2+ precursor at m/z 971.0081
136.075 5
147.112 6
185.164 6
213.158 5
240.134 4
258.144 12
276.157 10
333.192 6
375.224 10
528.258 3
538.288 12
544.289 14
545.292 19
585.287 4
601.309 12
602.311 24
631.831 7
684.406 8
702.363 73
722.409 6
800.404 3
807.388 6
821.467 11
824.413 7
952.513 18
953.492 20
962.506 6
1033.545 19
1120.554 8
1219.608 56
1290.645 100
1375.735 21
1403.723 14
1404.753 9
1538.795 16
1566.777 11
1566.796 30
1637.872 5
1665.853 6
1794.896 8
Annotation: 147.112 y1; 276.157 y2; 375.224 y3; 538.288 y4; 722.409 y6; 1120.554 y10; 800.404 y14^2; 213.158 b2; 684.406 b6; 821.467 b7; 1033.545 b9; 1219.608 b11; 1290.645 b12; 1403.723 b13; 702.363 b13^2; 1566.796 b14; 1665.853 b15; 1794.896 b16; 258.144 y2-H2O; 544.289 b10-NH3^2; 601.309 b11-H2O^2; 824.413 b15-H2O^2; 185.164 a2; 1375.735 a13; 1538.795 a14; 1637.872 a15; 962.506 p-NH3^2; 136.075 Y immonium
Ranking:
- IVEVSRHPDADALYVEK - 99%
Molecular formula: C86H137N23O28
Calculated mass: 1940.0003 Da

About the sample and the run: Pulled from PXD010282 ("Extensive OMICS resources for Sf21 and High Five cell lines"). Organisms in this study: Spodoptera frugiperda and Trichoplusia ni. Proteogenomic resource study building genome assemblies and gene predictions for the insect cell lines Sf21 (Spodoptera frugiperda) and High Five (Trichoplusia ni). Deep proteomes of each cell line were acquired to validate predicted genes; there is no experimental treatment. Recorded for this sample: strain: High Five; material: cells; extract: tryptic peptides, high pH reversed-phase prefractionated; method: MaxQuant Andromeda peak list, HCD FTMS. Proteolytic enzyme: trypsin. Multiply charged fragments may be listed at their singly charged m/z, since the data were charge-deconvoluted.